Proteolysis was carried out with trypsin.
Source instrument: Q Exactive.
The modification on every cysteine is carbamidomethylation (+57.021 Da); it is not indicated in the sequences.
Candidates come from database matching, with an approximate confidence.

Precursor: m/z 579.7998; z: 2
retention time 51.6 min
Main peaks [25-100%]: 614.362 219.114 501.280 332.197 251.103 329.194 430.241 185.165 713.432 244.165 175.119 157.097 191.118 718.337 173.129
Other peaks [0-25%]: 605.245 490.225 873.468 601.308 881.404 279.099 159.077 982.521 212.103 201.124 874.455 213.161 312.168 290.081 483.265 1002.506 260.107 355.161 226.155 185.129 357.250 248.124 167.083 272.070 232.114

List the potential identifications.
GVECVIATPGR - 0.99

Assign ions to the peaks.
- 175.12: y1
- 329.19: y3
- 430.24: y4
- 501.28: y5
- 614.36: y6
- 713.43: y7
- 873.47: y8
- 1002.51: y9
- 157.10: b2
- 312.17: y3-NH3
- 483.27: y5-H2O
- 185.13: internal IA
- 185.17: internal VI-CO
- 213.16: internal VI
- 232.11: internal CV-CO
- 260.11: internal CV
- 272.07: internal EC-H2O
- 290.08: internal EC

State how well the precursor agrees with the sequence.
Calculation gives m/z 579.8004, hence an error of -1.1 ppm.

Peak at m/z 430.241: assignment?
Assignment for m/z 430.241: y4, i.e. the last 4 residues (TPGR), charge 1+.

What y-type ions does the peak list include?
y1, y3, y4, y5, y6, y7, y8 and y9.

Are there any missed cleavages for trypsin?
No missed cleavages.